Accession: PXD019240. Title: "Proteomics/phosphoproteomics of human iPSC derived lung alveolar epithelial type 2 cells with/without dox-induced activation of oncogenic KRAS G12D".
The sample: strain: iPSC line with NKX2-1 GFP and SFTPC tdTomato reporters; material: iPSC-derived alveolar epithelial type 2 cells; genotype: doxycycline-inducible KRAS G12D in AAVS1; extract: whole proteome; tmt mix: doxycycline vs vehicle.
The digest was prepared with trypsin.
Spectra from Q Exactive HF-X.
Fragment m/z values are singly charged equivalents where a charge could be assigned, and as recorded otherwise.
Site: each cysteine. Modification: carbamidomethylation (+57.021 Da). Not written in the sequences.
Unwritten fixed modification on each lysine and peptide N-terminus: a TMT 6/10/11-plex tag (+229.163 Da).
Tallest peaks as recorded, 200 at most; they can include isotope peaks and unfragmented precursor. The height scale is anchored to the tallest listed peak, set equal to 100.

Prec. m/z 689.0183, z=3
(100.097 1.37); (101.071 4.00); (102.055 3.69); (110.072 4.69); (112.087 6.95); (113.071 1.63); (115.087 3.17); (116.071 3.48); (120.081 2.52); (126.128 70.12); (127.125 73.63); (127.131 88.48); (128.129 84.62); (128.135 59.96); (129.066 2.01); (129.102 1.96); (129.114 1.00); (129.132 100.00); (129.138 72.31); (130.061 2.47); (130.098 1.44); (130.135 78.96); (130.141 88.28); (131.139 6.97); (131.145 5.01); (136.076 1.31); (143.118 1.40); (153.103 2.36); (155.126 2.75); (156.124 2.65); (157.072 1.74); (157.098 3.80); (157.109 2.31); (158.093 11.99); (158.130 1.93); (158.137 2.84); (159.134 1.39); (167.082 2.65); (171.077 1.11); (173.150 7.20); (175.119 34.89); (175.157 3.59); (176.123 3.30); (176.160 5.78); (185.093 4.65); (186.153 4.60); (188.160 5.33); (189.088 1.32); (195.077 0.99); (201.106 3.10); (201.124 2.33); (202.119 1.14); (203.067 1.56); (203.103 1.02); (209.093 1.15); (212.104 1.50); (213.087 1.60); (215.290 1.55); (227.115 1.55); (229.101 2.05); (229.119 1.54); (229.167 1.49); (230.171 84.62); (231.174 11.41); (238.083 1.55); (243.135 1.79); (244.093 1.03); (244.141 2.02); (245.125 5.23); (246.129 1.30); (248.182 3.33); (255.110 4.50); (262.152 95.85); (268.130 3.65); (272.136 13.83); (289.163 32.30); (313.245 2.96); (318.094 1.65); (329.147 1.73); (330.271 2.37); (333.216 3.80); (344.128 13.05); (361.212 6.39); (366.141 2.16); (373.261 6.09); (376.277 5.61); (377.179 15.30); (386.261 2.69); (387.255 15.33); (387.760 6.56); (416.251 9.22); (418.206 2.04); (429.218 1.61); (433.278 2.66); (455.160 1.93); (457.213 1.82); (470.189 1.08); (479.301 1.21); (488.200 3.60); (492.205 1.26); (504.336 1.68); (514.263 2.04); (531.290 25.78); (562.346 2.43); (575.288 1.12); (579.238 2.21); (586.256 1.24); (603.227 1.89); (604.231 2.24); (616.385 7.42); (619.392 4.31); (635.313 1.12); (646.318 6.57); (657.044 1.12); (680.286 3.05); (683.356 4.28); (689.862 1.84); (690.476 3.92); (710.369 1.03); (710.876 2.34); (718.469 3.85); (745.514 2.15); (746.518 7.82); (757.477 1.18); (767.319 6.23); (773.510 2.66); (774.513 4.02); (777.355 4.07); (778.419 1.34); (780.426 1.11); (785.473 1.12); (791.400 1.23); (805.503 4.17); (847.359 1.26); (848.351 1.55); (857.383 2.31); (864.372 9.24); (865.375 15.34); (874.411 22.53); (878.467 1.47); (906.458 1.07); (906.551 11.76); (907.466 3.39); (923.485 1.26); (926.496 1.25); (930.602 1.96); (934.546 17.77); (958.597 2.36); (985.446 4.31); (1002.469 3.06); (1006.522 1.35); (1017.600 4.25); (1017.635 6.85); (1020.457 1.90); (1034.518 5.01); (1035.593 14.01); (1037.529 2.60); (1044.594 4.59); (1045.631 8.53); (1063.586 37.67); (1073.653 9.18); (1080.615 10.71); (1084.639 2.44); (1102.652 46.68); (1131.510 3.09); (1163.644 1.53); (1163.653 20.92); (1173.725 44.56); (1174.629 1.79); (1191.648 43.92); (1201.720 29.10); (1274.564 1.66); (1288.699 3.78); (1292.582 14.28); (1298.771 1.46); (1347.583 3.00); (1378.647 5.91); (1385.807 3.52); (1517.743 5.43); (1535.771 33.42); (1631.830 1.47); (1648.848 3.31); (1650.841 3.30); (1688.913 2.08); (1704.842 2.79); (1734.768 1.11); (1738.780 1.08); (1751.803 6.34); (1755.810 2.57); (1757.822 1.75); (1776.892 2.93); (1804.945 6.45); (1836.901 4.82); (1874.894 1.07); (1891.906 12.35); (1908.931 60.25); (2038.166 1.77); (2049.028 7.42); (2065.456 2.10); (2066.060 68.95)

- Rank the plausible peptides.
  1. MKSEEQPMDLENR	very high

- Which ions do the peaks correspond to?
  101.071 imm(Q), 102.055 imm(E), 112.087 imm(R-NH3), 126.128 reporter, 127.125 reporter, 127.131 reporter, 128.129 reporter, 128.135 reporter, 129.114 imm(R), 129.132 reporter, 129.138 reporter, 130.135 reporter, 130.141 reporter, 131.139 reporter, 131.145 reporter, 157.109 y1-H2O, 158.093 y1-NH3, 175.119 y1, 176.123 y1 M+1, 230.171 whole tag, 231.174 whole tag M+1, 272.136 y2-NH3, 289.163 y2, 333.216 a1, 344.128 internal PMD, 361.212 b1, 418.206 y3, 457.213 internal PMDL, 514.263 y4-NH3, 531.290 y4, 586.256 internal PMDLE, 646.318 y5, 710.369 b8++, 718.469 b2, 777.355 y6, 805.503 b3, 857.383 y7-NH3, 874.411 y7, 906.551 a4, 934.546 b4, 985.446 y8-NH3, 1002.469 y8, 1035.593 a5, 1063.586 b5, 1131.510 y9, 1163.653 a6, 1174.629 b6-NH3, 1191.648 b6, 1288.699 b7, 1347.583 y11, 1517.743 b9-NH3, 1704.842 y12, 1776.892 b11

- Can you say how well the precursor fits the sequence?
  Calculated m/z: 689.0201; error: -2.7 ppm.

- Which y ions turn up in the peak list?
  y1, y2, y3, y4, y5, y6, y7, y8, y9, y11 and y12.

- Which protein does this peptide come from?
  Remodeling and spacing factor 1 (RSF1, Q96T23), residues 253 to 265.

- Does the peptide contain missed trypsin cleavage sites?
  missed=1; after K2.